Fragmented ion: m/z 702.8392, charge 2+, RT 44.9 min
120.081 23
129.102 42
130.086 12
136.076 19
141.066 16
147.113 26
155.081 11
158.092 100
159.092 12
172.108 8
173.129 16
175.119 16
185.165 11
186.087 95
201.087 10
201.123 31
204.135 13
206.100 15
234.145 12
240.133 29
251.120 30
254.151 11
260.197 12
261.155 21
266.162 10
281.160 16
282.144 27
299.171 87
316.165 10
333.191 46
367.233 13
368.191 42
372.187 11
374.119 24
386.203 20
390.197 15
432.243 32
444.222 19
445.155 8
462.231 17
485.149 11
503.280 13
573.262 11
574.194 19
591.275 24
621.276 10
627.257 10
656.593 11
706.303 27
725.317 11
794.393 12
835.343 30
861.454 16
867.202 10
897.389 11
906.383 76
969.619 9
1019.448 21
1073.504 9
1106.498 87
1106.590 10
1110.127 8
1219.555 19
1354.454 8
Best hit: NAISIAEDEEWK
Match probability: 99%
Mods: none | Molecular formula: C61H93N15O23 | Monoisotopic mass: 1403.6569 Da | Precursor mass error: +5.0 ppm | Bond coverage: 10 of 11 | Protein: Cytochrome P450 3A7 (CYP3A7, P24462) | Location: 116-127 | Protein's organism: Homo sapiens | Observed mass: 1403.664 Da | Residues the ladder does not order: N1-A2
Peak assignments: 147.113 -> y1 | 333.191 -> y2 | 462.231 -> y3 | 591.275 -> y4 | 706.303 -> y5 | 835.343 -> y6 | 906.383 -> y7 | 1106.498 -> y9 | 186.087 -> b2 | 299.171 -> b3 | 386.203 -> b4 | 129.102 -> y1-H2O | 130.086 -> y1-NH3 | 316.165 -> y2-NH3 | 444.222 -> y3-H2O | 573.262 -> y4-H2O | 281.160 -> b3-H2O | 282.144 -> b3-NH3 | 368.191 -> b4-H2O | 158.092 -> a2 | 173.129 -> int IS-CO | 201.087 -> int AE | 201.123 -> int IS | 374.119 -> int EDE | 445.155 -> int AEDE | 159.092 -> Imm-W

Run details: organism=Homo sapiens. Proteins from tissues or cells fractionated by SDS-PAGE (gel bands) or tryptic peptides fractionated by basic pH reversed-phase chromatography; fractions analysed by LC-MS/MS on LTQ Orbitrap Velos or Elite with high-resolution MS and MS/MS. Conditions of this sample: clinical group: histologically normal; time: fetal; material: liver; extract: basic reversed-phase peptide fractionation; method: basic reversed-phase fractionation, LTQ Orbitrap Elite; fraction: 15. The protein sample was treated with trypsin for digestion. How were the ions fragmented? By HCD.